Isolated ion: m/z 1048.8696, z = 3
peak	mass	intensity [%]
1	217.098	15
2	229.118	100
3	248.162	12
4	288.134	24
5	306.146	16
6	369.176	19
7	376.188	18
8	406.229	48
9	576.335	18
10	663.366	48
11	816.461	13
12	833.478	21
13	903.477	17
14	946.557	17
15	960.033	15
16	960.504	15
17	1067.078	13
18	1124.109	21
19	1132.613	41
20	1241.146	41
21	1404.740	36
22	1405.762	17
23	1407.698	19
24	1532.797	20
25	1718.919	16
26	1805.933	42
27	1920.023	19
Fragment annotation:
| m/z | ion |
|---|---|
| 229.118 | b2 |
| 663.366 | y7 |
| 406.229 | y4 |
| 1805.933 | y19 |
| 1132.613 | y12 |
| 288.134 | internal-FSA-H2O |
| 833.478 | y9 |
| 1532.797 | y16 |
| 576.335 | y6 |
| 376.188 | b3 |
| 903.477 | y19^2 |
| 946.557 | y10 |
| 306.146 | internal-FSA |
| 1718.919 | y18 |
| 960.033 | y20^2 |
| 816.461 | y17^2 |
| 248.162 | y2 |
Likeliest peptide: VEFSAMSFNNVLSSVQSGKADIGISGISATK (confidence 90%)
Modified residues: none; Chemical formula: C136H222N36O47S; Theoretical neutral mass: 3143.5809 Da; Error: +1.9 ppm; Intensity explained: 69%; Bonds covered: 14 of 30; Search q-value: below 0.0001; Protein match: Transporter substrate-binding domain-containing protein (IGS65_004050, A0AAX1K4K2); Position in protein: 83-113; Measured neutral mass: 3143.587 Da

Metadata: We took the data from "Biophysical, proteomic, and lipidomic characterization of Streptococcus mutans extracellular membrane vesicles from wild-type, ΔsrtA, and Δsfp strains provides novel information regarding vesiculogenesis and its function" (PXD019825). The sample was obtained from Streptococcus mutans serotype C. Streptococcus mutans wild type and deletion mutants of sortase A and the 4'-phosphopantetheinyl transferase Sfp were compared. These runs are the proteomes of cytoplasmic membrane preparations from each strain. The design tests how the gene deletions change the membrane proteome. Conditions of this sample: material: cytoplasmic membrane; medium: Terleckyj defined medium; genotype: sfp deletion. For digestion, trypsin was used. Spectra from Q Exactive HF.